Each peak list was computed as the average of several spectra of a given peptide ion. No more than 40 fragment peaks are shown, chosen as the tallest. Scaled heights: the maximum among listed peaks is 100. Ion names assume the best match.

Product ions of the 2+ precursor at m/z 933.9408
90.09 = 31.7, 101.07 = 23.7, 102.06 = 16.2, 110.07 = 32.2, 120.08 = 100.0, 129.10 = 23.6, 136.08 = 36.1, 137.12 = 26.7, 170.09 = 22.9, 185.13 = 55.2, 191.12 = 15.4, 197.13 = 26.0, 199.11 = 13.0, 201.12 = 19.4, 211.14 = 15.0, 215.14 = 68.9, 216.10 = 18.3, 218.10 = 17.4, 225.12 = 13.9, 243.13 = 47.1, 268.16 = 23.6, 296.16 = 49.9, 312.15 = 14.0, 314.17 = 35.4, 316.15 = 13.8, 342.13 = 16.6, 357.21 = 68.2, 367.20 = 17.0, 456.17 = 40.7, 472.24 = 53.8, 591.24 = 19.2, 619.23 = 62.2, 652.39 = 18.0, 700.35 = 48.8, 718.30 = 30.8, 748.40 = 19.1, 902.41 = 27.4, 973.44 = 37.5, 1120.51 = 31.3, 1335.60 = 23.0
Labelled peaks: Imm-Q = 101.07; a(1) = 102.06; Imm-F = 120.08; y(1) = 185.13; a(2) = 215.14; internal SQ = 216.10; b(2)-H2O = 225.12; b(2) = 243.13; y(2)-H2O = 268.16; b(3)-H2O = 296.16; b(3) = 314.17; internal SDL = 316.15; y(3) = 357.21; b(4)-H2O = 367.20; y(4) = 472.24; y(6) = 700.35; y(8) = 902.41; y(9) = 973.44; y(10) = 1120.51; y(12) = 1335.60
Best candidate: ELAAFSQFASDLDDATR(+10.01)
Assignment confidence: 99%
Matched intensity: 61%
Bonds covered: 10 of 16
Protein: ATP synthase subunit alpha (atpA, P0ABB0)
Residues: 402-418
Taxon: Escherichia coli
Stretches of unproven order: E1-L2, A4-F5, S6-Q7, S10-D11, L12-D13, A15-T16

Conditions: The sample was obtained from Escherichia coli. Acquired with HCD fragmentation.